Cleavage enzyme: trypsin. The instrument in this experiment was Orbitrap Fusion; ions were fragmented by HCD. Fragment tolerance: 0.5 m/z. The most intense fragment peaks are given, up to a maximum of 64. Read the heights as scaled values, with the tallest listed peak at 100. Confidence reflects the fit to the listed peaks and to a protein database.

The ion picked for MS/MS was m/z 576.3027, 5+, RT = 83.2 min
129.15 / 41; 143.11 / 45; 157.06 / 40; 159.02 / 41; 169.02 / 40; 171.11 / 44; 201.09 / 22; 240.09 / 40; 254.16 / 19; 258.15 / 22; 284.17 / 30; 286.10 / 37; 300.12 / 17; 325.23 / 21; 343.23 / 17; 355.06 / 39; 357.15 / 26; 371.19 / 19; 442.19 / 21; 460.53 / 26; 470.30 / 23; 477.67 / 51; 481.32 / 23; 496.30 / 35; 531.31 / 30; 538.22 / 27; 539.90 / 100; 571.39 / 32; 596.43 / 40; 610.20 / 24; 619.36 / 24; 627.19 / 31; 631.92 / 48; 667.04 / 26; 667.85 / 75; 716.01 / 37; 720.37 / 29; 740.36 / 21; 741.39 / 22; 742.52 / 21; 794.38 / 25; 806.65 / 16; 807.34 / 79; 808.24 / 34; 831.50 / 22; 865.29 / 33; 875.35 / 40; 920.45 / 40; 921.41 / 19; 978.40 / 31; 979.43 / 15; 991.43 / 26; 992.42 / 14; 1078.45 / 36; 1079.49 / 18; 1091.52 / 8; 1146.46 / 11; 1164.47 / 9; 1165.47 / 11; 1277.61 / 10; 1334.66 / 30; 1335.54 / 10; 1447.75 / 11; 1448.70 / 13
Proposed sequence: none found